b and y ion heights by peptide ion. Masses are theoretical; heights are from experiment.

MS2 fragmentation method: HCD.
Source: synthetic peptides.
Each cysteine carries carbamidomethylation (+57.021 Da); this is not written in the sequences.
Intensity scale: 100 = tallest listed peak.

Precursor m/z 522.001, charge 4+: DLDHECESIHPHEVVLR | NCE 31
mz:175.1190 | h:13 | annotation:y1
mz:229.1183 | h:21 | annotation:b2
mz:288.2030 | h:16 | annotation:y2
mz:329.5225 | h:6 | annotation:y8^3
mz:376.7243 | h:11 | annotation:y6^2
mz:387.2714 | h:28 | annotation:y3
mz:396.2279 | h:5 | annotation:y10^3
mz:425.2507 | h:49 | annotation:y7^2
mz:481.2041 | h:4 | annotation:b4
mz:486.3398 | h:17 | annotation:y4
mz:490.8737 | h:3 | annotation:b12^3
mz:493.7802 | h:21 | annotation:y8^2
mz:533.8879 | h:9 | annotation:b13^3
mz:550.2217 | h:3 | annotation:b9^2
mz:550.3222 | h:6 | annotation:y9^2
mz:566.9108 | h:3 | annotation:b14^3
mz:581.2861 | h:20 | annotation:y14^3
mz:593.8382 | h:29 | annotation:y10^2
mz:615.3824 | h:12 | annotation:y5
mz:619.6285 | h:100 | annotation:y15^3
mz:657.3231 | h:14 | annotation:y16^3
mz:658.3595 | h:13 | annotation:y11^2
mz:735.8069 | h:13 | annotation:b12^2
mz:738.3748 | h:9 | annotation:y12^2
mz:752.4413 | h:8 | annotation:y6
mz:770.2774 | h:6 | annotation:b6
mz:800.3282 | h:8 | annotation:b13^2
mz:802.8961 | h:14 | annotation:y13^2
mz:849.4941 | h:26 | annotation:y7
mz:986.3520 | h:4 | annotation:b8

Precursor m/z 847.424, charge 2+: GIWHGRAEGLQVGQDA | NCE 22
mz:205.0819 | h:2 | annotation:y2
mz:333.1405 | h:6 | annotation:y3
mz:357.1921 | h:2 | annotation:b3
mz:390.1619 | h:15 | annotation:y4
mz:489.2303 | h:24 | annotation:y5
mz:494.2510 | h:15 | annotation:b4
mz:551.2725 | h:3 | annotation:b5
mz:603.3123 | h:31 | annotation:b11^2
mz:617.2889 | h:17 | annotation:y6
mz:652.8466 | h:69 | annotation:b12^2
mz:669.3315 | h:22 | annotation:y13^2
mz:681.3573 | h:12 | annotation:b13^2
mz:707.3736 | h:3 | annotation:b6
mz:745.3866 | h:71 | annotation:b14^2
mz:762.3711 | h:38 | annotation:y14^2
mz:778.4107 | h:6 | annotation:b7
mz:787.3945 | h:7 | annotation:y8
mz:802.9000 | h:100 | annotation:b15^2
mz:907.4533 | h:16 | annotation:b8
mz:964.4748 | h:3 | annotation:b9
mz:1077.5588 | h:23 | annotation:b10
mz:1200.5967 | h:16 | annotation:y12
mz:1205.6174 | h:24 | annotation:b11
mz:1304.6858 | h:16 | annotation:b12
mz:1337.6556 | h:4 | annotation:y13
mz:1361.7073 | h:6 | annotation:b13

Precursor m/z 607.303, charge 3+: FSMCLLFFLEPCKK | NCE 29
mz:147.1128 | h:36 | annotation:y1
mz:235.1077 | h:57 | annotation:b2
mz:461.2468 | h:11 | annotation:y7^2
mz:532.2912 | h:79 | annotation:y4
mz:591.3230 | h:26 | annotation:y9^2
mz:647.8651 | h:21 | annotation:y10^2
mz:661.3338 | h:27 | annotation:y5
mz:727.8804 | h:61 | annotation:y11^2
mz:774.4178 | h:45 | annotation:y6
mz:793.4006 | h:93 | annotation:y12^2
mz:836.9166 | h:100 | annotation:y13^2
mz:837.3981 | h:71 | annotation:b13^2
mz:921.4863 | h:33 | annotation:y7
mz:1068.5547 | h:40 | annotation:y8

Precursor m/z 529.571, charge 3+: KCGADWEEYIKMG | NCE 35
mz:207.0798 | h:17 | annotation:y2
mz:289.1329 | h:10 | annotation:b2
mz:306.1647 | h:6 | annotation:y5^2
mz:335.1747 | h:100 | annotation:y3
mz:346.1544 | h:7 | annotation:b3
mz:359.6525 | h:3 | annotation:b6^2
mz:417.1915 | h:13 | annotation:b4
mz:424.1738 | h:2 | annotation:b7^2
mz:448.2588 | h:32 | annotation:y4
mz:532.2184 | h:81 | annotation:b5
mz:611.3221 | h:26 | annotation:y5
mz:718.2977 | h:65 | annotation:b6
mz:740.3647 | h:24 | annotation:y6
mz:847.3403 | h:27 | annotation:b7
mz:869.4073 | h:3 | annotation:y7
mz:976.3829 | h:14 | annotation:b8
mz:1139.4463 | h:4 | annotation:b9
mz:1252.5303 | h:2 | annotation:b10